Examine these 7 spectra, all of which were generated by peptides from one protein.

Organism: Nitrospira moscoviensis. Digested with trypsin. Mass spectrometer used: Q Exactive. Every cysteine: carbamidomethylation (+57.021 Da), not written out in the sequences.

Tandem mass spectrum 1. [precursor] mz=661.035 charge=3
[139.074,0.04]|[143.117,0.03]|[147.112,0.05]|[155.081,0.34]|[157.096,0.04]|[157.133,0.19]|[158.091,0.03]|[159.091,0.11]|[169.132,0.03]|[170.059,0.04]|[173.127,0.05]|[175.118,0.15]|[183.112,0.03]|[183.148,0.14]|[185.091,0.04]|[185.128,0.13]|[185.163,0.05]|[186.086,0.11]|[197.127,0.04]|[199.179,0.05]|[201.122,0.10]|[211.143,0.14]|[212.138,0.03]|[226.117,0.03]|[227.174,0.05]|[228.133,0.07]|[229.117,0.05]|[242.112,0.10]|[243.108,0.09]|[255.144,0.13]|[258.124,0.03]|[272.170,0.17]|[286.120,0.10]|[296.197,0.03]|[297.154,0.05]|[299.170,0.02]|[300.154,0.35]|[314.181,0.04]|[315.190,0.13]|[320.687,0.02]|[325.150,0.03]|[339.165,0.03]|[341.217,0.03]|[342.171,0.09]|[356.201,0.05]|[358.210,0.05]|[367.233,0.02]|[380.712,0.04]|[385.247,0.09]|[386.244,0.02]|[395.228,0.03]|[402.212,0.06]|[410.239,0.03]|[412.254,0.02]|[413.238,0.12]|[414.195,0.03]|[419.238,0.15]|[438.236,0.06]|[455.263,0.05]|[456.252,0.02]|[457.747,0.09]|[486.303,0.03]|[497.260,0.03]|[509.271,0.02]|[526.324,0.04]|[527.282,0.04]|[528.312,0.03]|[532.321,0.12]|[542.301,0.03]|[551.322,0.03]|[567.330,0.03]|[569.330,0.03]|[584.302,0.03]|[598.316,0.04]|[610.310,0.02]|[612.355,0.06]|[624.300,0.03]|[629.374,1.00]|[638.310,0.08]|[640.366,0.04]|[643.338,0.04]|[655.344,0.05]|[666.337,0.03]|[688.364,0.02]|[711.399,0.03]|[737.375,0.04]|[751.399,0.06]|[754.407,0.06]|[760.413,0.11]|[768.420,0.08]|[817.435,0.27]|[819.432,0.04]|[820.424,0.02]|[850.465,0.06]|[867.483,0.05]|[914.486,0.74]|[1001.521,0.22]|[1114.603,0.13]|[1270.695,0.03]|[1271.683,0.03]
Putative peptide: LADLINAGVLSPGMPLFPR
Assignment confidence: firm
Other possibilities: none close
Assignments: y5 (629.37); y8 (914.49); b3 (300.15); internal PG (155.08); y7 (817.44); y9 (1001.52); a2 (157.13); y2 (272.17); y1 (175.12); y3 (419.24); internal PL (211.14); internal PL-CO (183.15); y2-NH3 (255.14); y5++ (315.19); y10 (1114.60); b2 (185.13); y4 (532.32); b4 (413.24); internal NA (186.09); y6 (760.41); internal SPG (242.11); internal LS (201.12); internal PGM (286.12); y8++ (457.75); internal NAG (243.11); b8 (768.42); internal IN (228.13); b8-NH3 (751.40); y3-NH3 (402.21); b9-NH3 (850.47); b9 (867.48); internal DL (229.12); internal PLF (358.21); internal PLFP (455.26); internal LS-CO (173.13); internal LI-CO (199.18); internal LI (227.17); internal GV (157.10); y6++ (380.71); b5 (526.32); b6 (640.37); internal SP (185.09); internal LS-H2O (183.11); internal LIN (341.22); b7 (711.40); y1-NH3 (158.09); b4-H2O (395.23); y12 (1270.70); internal INA (299.17); internal LINA (412.25)

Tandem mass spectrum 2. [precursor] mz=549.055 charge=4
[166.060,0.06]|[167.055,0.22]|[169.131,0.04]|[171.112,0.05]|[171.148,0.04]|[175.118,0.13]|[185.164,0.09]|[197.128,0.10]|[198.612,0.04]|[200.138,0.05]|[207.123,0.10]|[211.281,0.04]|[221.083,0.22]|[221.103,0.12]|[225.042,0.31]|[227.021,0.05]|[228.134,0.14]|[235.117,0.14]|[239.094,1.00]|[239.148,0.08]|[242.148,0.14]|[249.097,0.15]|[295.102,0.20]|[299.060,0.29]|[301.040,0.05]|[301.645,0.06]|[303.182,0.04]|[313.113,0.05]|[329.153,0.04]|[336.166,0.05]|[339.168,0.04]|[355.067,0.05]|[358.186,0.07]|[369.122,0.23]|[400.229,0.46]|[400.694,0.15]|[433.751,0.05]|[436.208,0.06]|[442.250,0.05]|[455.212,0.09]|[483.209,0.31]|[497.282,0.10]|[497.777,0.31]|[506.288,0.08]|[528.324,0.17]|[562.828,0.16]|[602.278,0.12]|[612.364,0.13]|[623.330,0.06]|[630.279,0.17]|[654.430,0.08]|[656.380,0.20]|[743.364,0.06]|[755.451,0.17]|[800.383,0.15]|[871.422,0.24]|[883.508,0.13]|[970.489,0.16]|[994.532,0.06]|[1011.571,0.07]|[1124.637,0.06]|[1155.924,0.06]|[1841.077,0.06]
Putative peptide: [Gln->pyro-Glu]-QHPHFLGAVVLQQVQKPAGR
Assignment confidence: firm
Other possibilities: none close
Assignments: y4 (400.23); b4 (483.21); y9-NH3++ (497.78); b8 (871.42); y6 (656.38); b5 (630.28); y7 (755.45); y5 (528.32); y10++ (562.83); b9 (970.49); b7++ (400.69); b2 (249.10); b7 (800.38); internal LQ (242.15); internal HP (235.12); internal QV (228.13); y8 (883.51); y1 (175.12); y11++ (612.36); a2 (221.10); internal HP-CO (207.12); a4 (455.21); y9++ (506.29); y9 (1011.57); b6 (743.36); internal PHFLGA (623.33); b8++ (436.21); y9-NH3 (994.53); y10 (1124.64); y8-NH3++ (433.75); internal QV-CO (200.14); internal LG (171.11); y3 (303.18)

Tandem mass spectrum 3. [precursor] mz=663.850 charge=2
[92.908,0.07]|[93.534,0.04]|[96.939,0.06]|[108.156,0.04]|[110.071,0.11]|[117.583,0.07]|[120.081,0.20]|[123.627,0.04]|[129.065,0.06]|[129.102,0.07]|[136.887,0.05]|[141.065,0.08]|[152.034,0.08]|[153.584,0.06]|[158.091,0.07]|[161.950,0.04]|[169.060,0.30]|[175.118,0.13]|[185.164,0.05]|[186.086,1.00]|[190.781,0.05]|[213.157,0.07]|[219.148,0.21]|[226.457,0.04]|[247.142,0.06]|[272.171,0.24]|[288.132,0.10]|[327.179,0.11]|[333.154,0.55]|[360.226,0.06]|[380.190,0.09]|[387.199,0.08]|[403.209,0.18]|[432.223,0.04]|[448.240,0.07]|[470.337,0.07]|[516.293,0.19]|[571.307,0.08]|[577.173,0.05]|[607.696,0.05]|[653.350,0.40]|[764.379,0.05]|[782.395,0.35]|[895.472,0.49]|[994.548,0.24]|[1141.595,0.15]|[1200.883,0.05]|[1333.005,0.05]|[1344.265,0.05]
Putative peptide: GQFVIEHIMPR
Assignment confidence: firm
Other possibilities: none close
Assignments: b2 (186.09); b3 (333.15); y7 (895.47); y5 (653.35); y6 (782.40); b2-NH3 (169.06); y8 (994.55); y2 (272.17); internal FV-CO (219.15); Imm-F (120.08); y4 (516.29); y3 (403.21); y1 (175.12); y5++ (327.18); Imm-H (110.07); internal IEH (380.19); y9++ (571.31); y7++ (448.24); a2 (158.09); internal VI (213.16); internal FVI (360.23); internal FV (247.14); y6-H2O (764.38); internal VI-CO (185.16); b4 (432.22)

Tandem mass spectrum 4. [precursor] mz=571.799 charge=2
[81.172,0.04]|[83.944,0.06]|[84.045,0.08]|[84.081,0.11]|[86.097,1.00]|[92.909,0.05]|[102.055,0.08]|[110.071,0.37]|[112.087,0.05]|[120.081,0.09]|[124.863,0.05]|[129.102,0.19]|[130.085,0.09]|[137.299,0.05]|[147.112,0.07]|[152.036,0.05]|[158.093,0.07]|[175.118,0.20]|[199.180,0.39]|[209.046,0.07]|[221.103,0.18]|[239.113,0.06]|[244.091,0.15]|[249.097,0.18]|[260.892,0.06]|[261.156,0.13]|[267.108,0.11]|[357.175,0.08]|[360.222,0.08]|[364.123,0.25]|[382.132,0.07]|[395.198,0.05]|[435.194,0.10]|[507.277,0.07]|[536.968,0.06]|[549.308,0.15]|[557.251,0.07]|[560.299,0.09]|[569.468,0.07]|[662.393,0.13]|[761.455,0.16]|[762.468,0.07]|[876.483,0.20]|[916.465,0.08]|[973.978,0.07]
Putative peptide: EHDVLFLNR
Assignment confidence: firm
Other possibilities: none close
Assignments: Imm-L/I (86.10); Imm-H (110.07); b3-H2O (364.12); y7 (876.48); y1 (175.12); b2-H2O (249.10); y6 (761.46); y4 (549.31); y5 (662.39); internal LF (261.16); b2 (267.11); Imm-F (120.08); internal VLF (360.22); a1 (102.06); Imm-E-H2O (84.05); y8++ (507.28); y1-NH3 (158.09); b3 (382.13); a2 (239.11); Imm-R-NH3 (112.09)

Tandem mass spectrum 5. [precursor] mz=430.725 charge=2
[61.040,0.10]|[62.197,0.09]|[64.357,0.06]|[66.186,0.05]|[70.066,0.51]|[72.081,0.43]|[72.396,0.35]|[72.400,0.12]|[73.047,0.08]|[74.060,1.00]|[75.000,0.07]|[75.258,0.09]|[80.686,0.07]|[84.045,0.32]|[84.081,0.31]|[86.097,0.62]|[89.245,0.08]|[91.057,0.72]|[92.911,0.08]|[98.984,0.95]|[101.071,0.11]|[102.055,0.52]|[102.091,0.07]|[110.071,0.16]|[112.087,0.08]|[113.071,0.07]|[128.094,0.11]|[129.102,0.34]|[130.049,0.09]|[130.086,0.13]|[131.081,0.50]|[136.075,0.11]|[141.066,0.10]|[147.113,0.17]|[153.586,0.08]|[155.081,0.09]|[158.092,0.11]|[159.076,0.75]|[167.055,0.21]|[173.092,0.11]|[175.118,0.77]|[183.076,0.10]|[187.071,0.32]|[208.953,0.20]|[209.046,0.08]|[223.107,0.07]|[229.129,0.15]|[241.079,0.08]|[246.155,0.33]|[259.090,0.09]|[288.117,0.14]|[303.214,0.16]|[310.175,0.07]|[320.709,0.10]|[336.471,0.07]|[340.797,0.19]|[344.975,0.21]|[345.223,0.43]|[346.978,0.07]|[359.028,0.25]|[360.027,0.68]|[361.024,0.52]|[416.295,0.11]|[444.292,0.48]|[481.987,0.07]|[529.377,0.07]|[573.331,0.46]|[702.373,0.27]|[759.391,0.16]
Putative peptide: TGEEVVAR
Assignment confidence: firm
Other possibilities: none close
Assignments: a1 (74.06); y1 (175.12); b2 (159.08); Imm-E (102.06); a2 (131.08); y4 (444.29); y5 (573.33); y3 (345.22); Imm-V (72.08); y2 (246.16); Imm-E-H2O (84.05); y6 (702.37); y7 (759.39); y2-NH3 (229.13); b3 (288.12); y1-NH3 (158.09); b2-H2O (141.07); Imm-R-NH3 (112.09)

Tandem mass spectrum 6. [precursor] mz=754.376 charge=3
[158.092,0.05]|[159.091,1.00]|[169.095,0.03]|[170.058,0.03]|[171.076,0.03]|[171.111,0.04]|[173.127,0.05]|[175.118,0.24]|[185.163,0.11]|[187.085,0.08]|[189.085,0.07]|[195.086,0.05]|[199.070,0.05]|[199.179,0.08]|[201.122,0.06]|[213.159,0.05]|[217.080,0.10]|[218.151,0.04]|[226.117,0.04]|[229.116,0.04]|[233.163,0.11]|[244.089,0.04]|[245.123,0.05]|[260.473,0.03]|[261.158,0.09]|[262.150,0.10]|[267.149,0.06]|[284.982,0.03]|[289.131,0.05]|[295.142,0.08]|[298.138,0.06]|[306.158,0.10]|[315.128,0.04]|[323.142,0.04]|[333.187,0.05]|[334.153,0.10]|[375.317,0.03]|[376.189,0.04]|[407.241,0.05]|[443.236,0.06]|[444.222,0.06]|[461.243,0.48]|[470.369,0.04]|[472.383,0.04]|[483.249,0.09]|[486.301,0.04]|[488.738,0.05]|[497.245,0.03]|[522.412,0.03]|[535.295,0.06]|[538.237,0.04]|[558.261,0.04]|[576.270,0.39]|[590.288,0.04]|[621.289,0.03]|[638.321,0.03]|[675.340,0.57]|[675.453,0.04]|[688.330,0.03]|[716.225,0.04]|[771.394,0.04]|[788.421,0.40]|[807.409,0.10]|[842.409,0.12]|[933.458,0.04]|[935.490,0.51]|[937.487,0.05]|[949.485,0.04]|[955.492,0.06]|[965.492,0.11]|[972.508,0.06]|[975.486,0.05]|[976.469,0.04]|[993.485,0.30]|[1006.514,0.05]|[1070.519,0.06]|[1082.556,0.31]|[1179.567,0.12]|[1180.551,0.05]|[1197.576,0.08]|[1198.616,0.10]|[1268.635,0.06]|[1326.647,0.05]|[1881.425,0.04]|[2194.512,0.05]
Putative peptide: IVGHQTNGWWFFLVDQASR
Assignment confidence: firm
Other possibilities: none close
Assignments: Imm-W (159.09); y6 (675.34); y8 (935.49); y4 (461.24); y7 (788.42); y5 (576.27); y9 (1082.56); b9 (993.49); y1 (175.12); b10 (1179.57); internal FL-CO (233.16); a9 (965.49); a2 (185.16); internal WF-CO (306.16); b8 (807.41); y2 (262.15); internal WF (334.15); internal FL (261.16); internal FF (295.14); y4-NH3 (444.22); b5 (535.30); internal FF-CO (267.15); y10 (1268.64); y4-H2O (443.24); y3 (333.19); b9-NH3++ (488.74); b4 (407.24); b2 (213.16); y2-NH3 (245.12); internal GH (195.09); y1-NH3 (158.09); internal DQA (315.13); b10++ (590.29); y7-NH3 (771.39); y5-H2O (558.26); internal GHQ (323.14); b9++ (497.25)

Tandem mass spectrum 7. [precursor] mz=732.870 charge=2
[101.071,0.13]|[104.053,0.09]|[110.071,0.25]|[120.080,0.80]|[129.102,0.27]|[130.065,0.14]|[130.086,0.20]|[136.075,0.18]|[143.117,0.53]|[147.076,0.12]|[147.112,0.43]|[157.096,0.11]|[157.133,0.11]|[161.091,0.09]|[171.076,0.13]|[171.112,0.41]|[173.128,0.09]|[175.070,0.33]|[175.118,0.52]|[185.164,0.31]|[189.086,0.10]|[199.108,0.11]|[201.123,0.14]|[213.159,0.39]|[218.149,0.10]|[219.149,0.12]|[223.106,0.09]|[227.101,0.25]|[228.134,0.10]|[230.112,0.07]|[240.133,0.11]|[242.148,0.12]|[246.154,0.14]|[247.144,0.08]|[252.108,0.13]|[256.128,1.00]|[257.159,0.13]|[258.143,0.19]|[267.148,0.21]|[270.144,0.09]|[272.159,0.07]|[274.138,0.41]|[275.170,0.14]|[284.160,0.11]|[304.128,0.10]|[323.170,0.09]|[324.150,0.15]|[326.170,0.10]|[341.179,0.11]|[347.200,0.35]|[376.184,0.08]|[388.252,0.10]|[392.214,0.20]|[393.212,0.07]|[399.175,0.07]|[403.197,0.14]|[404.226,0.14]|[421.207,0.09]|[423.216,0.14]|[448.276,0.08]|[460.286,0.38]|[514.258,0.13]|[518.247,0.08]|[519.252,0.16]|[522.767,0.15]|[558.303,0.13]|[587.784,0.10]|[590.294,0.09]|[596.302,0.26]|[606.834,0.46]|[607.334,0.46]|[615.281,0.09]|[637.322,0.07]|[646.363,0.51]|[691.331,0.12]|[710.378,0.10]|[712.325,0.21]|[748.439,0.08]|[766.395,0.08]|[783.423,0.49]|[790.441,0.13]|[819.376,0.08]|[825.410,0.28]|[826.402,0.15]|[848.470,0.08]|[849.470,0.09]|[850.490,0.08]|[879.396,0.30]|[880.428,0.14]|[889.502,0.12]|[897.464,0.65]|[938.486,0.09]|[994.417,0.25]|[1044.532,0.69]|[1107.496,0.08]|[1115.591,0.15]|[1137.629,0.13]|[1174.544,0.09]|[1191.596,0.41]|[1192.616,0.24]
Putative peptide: SSVFFNHWLTAR
Assignment confidence: firm
Other possibilities: none close
Assignments: b3-H2O (256.13); Imm-F (120.08); y8 (1044.53); y7 (897.46); y1 (175.12); y5 (646.36); y6 (783.42); y9 (1191.60); b3 (274.14); y4 (460.29); y3 (347.20); b2 (175.07); y9++ (596.30); Imm-H (110.07); y6++ (392.21); y8++ (522.77); y2 (246.15); y7-NH3 (880.43); b4-H2O (403.20); y8-NH3++ (514.26); internal NH (252.11); internal VF-CO (219.15); a2 (147.08); y9-NH3++ (587.78); b4 (421.21); internal VF (247.14); y6-NH3 (766.40); b7 (819.38); internal FNH (399.18); a4 (393.21); y10-NH3++ (637.32)

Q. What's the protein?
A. DUF262 domain-containing protein (NITMOv2_3340, A0A0K2GFJ8).

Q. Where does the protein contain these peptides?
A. QHPHFLGAVVLQQVQKPAGR (57-76), SSVFFNHWLTAR (283-294), TGEEVVAR (295-302), GQFVIEHIMPR (500-510), EHDVLFLNR (566-574), LADLINAGVLSPGMPLFPR (630-648), IVGHQTNGWWFFLVDQASR (682-700).

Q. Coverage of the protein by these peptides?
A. Coverage: 98 of 731 residues, 13%.